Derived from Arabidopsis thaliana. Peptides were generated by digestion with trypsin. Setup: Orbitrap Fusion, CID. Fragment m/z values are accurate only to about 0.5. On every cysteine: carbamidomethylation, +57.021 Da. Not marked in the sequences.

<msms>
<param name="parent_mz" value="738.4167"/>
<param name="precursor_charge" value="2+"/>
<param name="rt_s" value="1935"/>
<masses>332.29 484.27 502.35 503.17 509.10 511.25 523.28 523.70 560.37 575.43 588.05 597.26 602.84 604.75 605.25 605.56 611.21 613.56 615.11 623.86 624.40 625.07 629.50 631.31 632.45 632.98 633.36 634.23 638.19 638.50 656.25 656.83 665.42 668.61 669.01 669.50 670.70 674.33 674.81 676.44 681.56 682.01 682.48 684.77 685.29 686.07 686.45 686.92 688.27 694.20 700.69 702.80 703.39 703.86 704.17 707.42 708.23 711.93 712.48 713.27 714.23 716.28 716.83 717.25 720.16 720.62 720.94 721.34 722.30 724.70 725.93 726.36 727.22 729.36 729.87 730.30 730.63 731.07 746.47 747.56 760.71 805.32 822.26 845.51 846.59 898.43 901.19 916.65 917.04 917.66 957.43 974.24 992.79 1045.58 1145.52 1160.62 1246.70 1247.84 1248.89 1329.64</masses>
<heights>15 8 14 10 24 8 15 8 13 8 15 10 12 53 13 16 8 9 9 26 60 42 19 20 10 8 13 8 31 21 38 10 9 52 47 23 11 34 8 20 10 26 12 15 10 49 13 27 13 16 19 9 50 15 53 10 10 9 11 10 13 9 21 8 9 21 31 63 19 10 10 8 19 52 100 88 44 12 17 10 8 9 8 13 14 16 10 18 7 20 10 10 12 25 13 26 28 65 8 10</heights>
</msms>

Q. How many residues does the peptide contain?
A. Number of residues: 14.

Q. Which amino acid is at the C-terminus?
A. K, that is, lysine.

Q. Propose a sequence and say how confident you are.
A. TKSNEAVLMGIGKK
Probability: 99%

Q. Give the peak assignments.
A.
- 332.29: y3
- 484.27: y5-H2O
- 502.35: y5
- 560.37: b5
- 631.31: b6
- 632.45: b6 isotope
- 633.36: y6
- 729.36: p-H2O^2+
- 730.30: b7
- 746.47: y7
- 747.56: y7 isotope
- 845.51: y8
- 916.65: y9
- 957.43: b9-NH3
- 1045.58: y10
- 1246.70: y12
- 1329.64: b13

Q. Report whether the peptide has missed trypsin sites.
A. The sequence shows 2: after K2 and K13.

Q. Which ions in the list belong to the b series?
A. b5, b6, b7 and b13.

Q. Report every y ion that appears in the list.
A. y3, y5, y6, y7, y8, y9, y10 and y12.